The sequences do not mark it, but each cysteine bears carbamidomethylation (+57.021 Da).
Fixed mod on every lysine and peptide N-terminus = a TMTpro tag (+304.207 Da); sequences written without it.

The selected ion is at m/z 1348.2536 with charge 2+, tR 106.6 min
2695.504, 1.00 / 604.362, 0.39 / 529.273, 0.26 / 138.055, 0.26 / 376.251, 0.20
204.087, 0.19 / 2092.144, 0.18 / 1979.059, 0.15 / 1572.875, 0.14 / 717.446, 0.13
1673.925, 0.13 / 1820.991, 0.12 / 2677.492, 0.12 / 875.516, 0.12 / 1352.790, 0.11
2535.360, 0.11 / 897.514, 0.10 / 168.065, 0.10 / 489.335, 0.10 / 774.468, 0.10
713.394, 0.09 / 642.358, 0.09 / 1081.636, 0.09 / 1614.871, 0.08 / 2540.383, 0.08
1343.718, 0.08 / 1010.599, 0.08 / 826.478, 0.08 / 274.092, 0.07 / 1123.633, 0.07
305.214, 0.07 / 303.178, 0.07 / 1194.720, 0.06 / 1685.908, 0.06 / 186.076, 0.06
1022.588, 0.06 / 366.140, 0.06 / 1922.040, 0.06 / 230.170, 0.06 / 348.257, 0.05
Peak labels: 303.178 y3, 529.273 y5, 642.358 y6, 713.394 y7, 826.478 y8, 897.514 y9, 1010.599 y10, 1081.636 y11, 1194.720 y12, 1352.790 y14, 1572.875 y16, 1673.925 y17, 1820.991 y18, 1922.040 y19, 1979.059 y20, 2092.144 y21, 376.251 b1, 489.335 b2, 604.362 b3, 717.446 b4, 774.468 b5, 875.516 b6, 1022.588 b7, 1123.633 b8, 1343.718 b10, 1614.871 b13, 1685.908 b14, 348.257 a1, 2695.504 prec, 305.214 cleaved tag
Plausible peptides:
1. ALDLGTFTGYSALALALALPEAGR (prob. 99%)
Modified residues: only the fixed ones; Precursor error: +0.3 ppm; Matched intensity: 80%; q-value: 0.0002; Source protein: Catechol-O-methyltransferase domain containing 1 (Predicted), isoform CRA_b (Comtd1_predicted, A6KKT6); Neutral mass: 2694.493 Da

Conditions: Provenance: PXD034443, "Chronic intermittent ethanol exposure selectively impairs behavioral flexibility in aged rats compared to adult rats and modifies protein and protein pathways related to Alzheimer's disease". The sample is from Rattus norvegicus. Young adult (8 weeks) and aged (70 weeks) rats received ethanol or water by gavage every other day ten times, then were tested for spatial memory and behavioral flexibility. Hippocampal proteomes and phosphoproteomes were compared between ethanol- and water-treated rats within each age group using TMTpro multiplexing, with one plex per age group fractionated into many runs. Conditions of this sample: material: hippocampus; time: young adult (8 weeks old at start); tmt mix: ethanol gavage and water gavage rats; fraction: 22. The enzyme used for digestion was trypsin. The peptides were measured on Q Exactive HF.